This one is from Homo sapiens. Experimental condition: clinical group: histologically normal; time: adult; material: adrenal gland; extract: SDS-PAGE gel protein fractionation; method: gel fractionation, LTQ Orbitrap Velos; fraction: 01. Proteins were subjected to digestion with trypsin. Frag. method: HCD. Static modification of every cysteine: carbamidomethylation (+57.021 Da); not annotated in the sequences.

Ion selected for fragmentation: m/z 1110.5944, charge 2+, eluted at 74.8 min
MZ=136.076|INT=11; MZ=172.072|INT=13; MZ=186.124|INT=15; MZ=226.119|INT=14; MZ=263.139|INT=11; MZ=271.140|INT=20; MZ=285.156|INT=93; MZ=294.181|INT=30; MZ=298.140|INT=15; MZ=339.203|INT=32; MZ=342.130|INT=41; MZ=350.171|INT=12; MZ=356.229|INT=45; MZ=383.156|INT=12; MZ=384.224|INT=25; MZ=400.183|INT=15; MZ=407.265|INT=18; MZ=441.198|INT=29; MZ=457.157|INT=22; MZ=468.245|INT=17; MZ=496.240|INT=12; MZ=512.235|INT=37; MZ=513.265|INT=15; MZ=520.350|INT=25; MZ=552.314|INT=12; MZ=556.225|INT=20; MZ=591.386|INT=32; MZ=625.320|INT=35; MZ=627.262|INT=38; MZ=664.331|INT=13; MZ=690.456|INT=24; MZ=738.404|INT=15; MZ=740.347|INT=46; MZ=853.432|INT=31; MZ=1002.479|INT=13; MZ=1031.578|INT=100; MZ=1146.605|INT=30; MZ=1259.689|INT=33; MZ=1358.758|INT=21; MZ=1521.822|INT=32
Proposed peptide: LGNVESVYVIDPEDVALLFK, probability 99%
Formula: C103H162N22O32
Precursor error: +0.8 ppm
Bond coverage: 13 of 19
Protein's organism: Homo sapiens
Precursor neutral mass: 2219.174 Da
Residues whose order the peaks leave open: L1-N3, S6-V7, P12-D14, F19-K20
Assigned peaks: imm Y 136.076, internal-GN 172.072, internal-VY 263.139, internal-GNV 271.140, b3+ 285.156, y2+ 294.181, internal-DPE 342.130, internal-SVY 350.171, a4+ 356.229, b4+ 384.224, internal-GNVE 400.183, y3+ 407.265, internal-PEDV 441.198, internal-DPED 457.157, b5-NH3+ 496.240, internal-PEDVA 512.235, b5+ 513.265, y4+ 520.350, y5+ 591.386, internal-PEDVAL 625.320, y6+ 690.456, y9+ 1031.578, y10+ 1146.605, y11+ 1259.689, y12+ 1358.758, y13+ 1521.822